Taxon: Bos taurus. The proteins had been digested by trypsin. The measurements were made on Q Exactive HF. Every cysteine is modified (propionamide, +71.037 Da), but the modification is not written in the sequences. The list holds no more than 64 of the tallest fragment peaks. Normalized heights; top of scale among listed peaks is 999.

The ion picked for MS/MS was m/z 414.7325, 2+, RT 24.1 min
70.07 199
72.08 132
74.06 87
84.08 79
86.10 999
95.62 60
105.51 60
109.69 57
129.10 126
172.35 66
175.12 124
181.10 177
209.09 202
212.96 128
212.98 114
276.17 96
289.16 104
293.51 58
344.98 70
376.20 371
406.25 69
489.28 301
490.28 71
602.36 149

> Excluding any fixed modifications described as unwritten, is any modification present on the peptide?
None to report.

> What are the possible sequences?
EPILSNR
Match confidence: secure
Lower-ranked matches: none

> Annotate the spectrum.
| m/z | ion |
|---|---|
| 70.07 | Imm-P |
| 86.10 | Imm-L/I |
| 175.12 | y1 |
| 209.09 | b2-H2O |
| 289.16 | y2 |
| 376.20 | y3 |
| 489.28 | y4 |
| 602.36 | y5 |

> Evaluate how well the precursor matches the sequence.
By calculation the m/z is 414.7323, which means an error of +0.4 ppm.